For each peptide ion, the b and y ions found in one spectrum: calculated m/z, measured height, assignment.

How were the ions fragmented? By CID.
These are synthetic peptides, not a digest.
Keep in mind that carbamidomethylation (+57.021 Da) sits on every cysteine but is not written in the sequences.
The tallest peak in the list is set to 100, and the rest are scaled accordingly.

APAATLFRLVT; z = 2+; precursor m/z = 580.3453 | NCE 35
169.097	2	b2
219.134	3	y2
240.134	9	b3
311.171	6	b4
412.219	5	b5
414.740	12	b8++
471.282	40	b9++
488.319	12	y4
496.300	1	y9++
520.816	100	b10++
525.303	11	b6
544.827	14	y10++
635.388	31	y5
672.372	3	b7
748.472	16	y6
828.473	10	b8
849.519	25	y7
920.556	9	y8
941.557	32	b9
991.594	10	y9
1040.625	8	b10

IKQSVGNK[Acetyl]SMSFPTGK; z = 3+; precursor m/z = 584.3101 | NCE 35
201.621	2	y4++
204.134	3	y2
229.142	2	b4++
242.186	9	b2
278.676	1	b5++
305.182	4	y3
364.208	1	b7++
370.245	5	b3
384.191	13	y7++
402.235	43	y4
427.707	4	y8++
449.261	22	b8++
457.277	7	b4
492.777	22	b9++
512.760	23	y9++
549.303	55	y5
556.345	51	b5
558.298	25	b10++
569.782	15	y10++
598.292	27	y11++
601.814	8	b11++
613.367	5	b6
636.335	100	y6
647.827	16	y12++
675.348	12	b12++
691.343	8	y13++
723.874	3	b13++
727.410	18	b7
755.372	31	y14++
767.376	68	y7
774.398	4	b14++
802.909	8	b15++
819.419	15	y15++
854.408	71	y8
897.515	8	b8
984.547	5	b9
1024.513	2	y9
1195.578	1	y11

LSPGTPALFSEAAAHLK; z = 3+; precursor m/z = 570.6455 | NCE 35
201.123	7	b2
755.407	100	y15++

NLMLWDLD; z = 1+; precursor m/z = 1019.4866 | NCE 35
359.175	10	b3
472.259	11	b4
548.235	11	y4
658.338	36	b5
661.319	17	y5
773.365	40	b6
792.360	11	y6
886.449	100	b7
905.444	2	y7

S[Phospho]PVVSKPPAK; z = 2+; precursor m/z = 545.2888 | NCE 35
265.058	3	b2
314.195	1	y6++
315.203	3	y3
339.665	1	b6++
364.127	29	b3
388.191	2	b7++
412.255	29	y4
413.263	59	y8++
436.717	1	b8++
461.790	100	y9++
463.195	17	b4
472.236	6	b9++
540.350	2	y5
627.382	53	y6
678.322	8	b6
726.451	61	y7
775.375	1	b7
825.519	2	y8
872.428	1	b8
943.465	1	b9

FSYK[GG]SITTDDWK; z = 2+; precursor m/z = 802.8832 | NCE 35
333.192	37	y2
383.174	1	y6++
398.171	3	b3
448.219	11	y3
471.240	8	b7++
483.232	1	y8++
521.764	3	b8++
563.246	15	y4
579.277	3	b9++
604.301	13	y9++
636.791	2	b10++
640.309	55	b4
664.294	30	y5
685.833	81	y10++
727.341	36	b5
729.349	18	y11++
729.830	3	b11++
765.341	71	y6
840.425	24	b6
878.425	25	y7
941.473	15	b7
965.457	100	y8
1042.520	7	b8
1157.547	9	b9
1207.595	18	y9
1272.574	35	b10
1370.659	3	y10
1457.691	1	y11
1458.654	7	b11

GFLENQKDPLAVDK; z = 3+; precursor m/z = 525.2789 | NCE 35
205.097	11	b2
273.168	2	y5++
318.181	5	b3
321.695	11	y6++
361.208	1	y3
409.214	1	b7++
432.245	6	y4
443.256	2	y8++
447.224	4	b4
466.727	22	b8++
507.285	7	y9++
515.254	1	b9++
545.329	2	y5
564.306	7	y10++
571.796	4	b10++
607.314	2	b11++
628.828	56	y11++
642.382	16	y6
685.370	100	y12++
689.325	1	b6
714.362	1	b13++
757.409	4	y7
758.904	2	y13++
932.447	4	b8

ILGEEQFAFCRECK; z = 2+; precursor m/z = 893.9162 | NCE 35
307.143	8	y2
413.239	3	b4
436.186	2	y3
542.282	3	b5
559.250	2	y8++
592.287	12	y4
623.279	5	y9++
670.341	4	b6
676.327	1	b11++
687.800	24	y10++
740.848	2	b12++
752.318	35	y5
780.832	100	y12++
817.409	5	b7
820.863	3	b13++
837.374	40	y13++
899.386	10	y6
970.423	39	y7
1035.515	4	b9
1117.492	31	y8
1195.545	2	b10
1245.550	19	y9
1351.646	5	b11
1374.593	9	y10
1480.689	19	b12
1560.657	8	y12
1640.720	3	b13

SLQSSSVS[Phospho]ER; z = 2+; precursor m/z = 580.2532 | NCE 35
175.119	3	y1
201.123	8	b2
304.162	9	y2
329.182	57	b3
416.214	15	b4
471.160	55	y3
480.195	100	y8++
503.246	8	b5
536.737	8	y9++
570.228	39	y4
590.278	2	b6
657.260	22	y5
689.346	7	b7
744.292	23	y6
831.324	56	y7
959.383	5	y8
985.387	3	b9

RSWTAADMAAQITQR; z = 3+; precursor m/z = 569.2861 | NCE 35
175.119	5	y1
303.178	27	y2
323.188	5	y5++
337.174	1	b6++
358.706	9	y6++
394.225	7	y7++
404.225	67	y3
430.220	2	b3
459.745	17	y8++
495.727	70	b9++
517.309	40	y4
531.267	36	b4
552.777	3	y10++
595.275	47	b11++
602.305	5	b5
638.819	6	y12++
645.368	30	y5
651.817	100	b12++
673.342	4	b6
702.340	51	b13++
716.405	32	y6
731.859	2	y13++
766.370	35	b14++
787.442	11	y7
788.369	17	b7
919.409	9	b8
990.446	10	b9
1061.483	4	b10
1189.542	3	b11

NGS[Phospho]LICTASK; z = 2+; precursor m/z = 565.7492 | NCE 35
172.072	1	b2
234.145	43	y2
283.634	2	y5++
305.182	31	y3
339.070	12	b3
340.176	9	y6++
396.718	4	y7++
406.230	46	y4
452.154	17	b4
480.217	15	y8++
508.728	100	y9++
679.344	83	y6
725.269	7	b6
792.428	49	y7
826.316	3	b7
897.354	6	b8
959.427	16	y8
984.386	12	b9
1016.448	12	y9

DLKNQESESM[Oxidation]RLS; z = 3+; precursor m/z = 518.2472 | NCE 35
219.134	3	y2
229.118	20	b2
300.161	4	b5++
305.155	16	y5++
357.213	7	b3
364.682	27	b6++
369.676	5	y6++
375.235	20	y3
408.198	28	b7++
413.192	29	y7++
471.256	8	b4
472.720	36	b8++
477.713	72	y8++
522.270	4	y4
541.743	2	y9++
589.753	16	b10++
598.764	8	y10++
599.315	16	b5
609.302	72	y5
662.812	100	y11++
667.804	27	b11++
719.354	1	y12++
724.346	96	b12++
728.357	22	b6
738.345	24	y6
815.389	10	b7
825.377	26	y7
944.432	5	b8

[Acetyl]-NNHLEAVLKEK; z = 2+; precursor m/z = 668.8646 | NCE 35
271.104	2	b2
276.155	25	y2
325.648	3	b5++
344.224	2	y6++
404.250	24	y3
408.163	70	b3
408.745	12	y7++
410.701	4	b7++
467.243	1	b8++
517.334	47	y4
521.247	51	b4
531.291	4	b9++
533.816	46	y9++
590.838	40	y10++
595.812	49	b10++
616.403	23	y5
650.289	81	b5
687.440	48	y6
721.326	57	b6
816.483	100	y7
820.395	100	b7
929.567	82	y8
933.479	78	b8
1061.574	19	b9
1066.625	14	y9
1190.616	9	b10